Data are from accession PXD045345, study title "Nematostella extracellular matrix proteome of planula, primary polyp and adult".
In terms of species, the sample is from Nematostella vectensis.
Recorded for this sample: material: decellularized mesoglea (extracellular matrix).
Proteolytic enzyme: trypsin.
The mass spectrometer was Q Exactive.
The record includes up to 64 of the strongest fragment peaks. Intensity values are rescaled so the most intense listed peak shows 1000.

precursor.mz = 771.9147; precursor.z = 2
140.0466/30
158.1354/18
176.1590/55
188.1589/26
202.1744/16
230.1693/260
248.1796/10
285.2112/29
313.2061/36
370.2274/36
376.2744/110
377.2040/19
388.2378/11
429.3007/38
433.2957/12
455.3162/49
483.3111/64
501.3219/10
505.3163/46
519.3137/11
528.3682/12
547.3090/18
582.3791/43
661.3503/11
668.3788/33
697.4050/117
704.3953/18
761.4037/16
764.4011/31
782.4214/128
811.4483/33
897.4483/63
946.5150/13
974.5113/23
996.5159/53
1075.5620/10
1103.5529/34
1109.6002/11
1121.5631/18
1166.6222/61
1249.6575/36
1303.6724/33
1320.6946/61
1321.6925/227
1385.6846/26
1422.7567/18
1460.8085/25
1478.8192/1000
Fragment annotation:
ion	m/z
y1 +K(tmt)	376.2744
y2 +E	505.3163
y3 +Y	668.3788
y4 +N	782.4214
y5 +D	897.4483
y6 +V	996.5159
y7 +I	1109.6002
y8 +G	1166.6222
b1 +(tmt)-M(ox)	377.2040
b3 +GI	547.3090
b5 +VD	761.4037
b2-CH4SO	370.2274
b3-CH4SO	483.3111
b4-CH4SO	582.3791
b5-CH4SO	697.4050
b6-CH4SO	811.4483
b7-CH4SO	974.5113
b8-CH4SO	1103.5529
a3	519.3137
whole tag	230.1693
Leading candidate: (tmt)-M(ox)GIVDNYEK(tmt) (confidence 99%)
Modifications: a TMT 6/10/11-plex tag on the N-terminus, oxidation on M1 and a TMT 6/10/11-plex tag on K9 | Molecular formula: C62[13C]8H113N13[15N]2O21S | Monoisotopic mass: 1541.8165 Da | Precursor error: -1.1 ppm | Matched intensity: 39% | Backbone bonds with an ion: 8 of 8 | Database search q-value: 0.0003 | Taxon: Nematostella vectensis | Observed mass: 1541.815 Da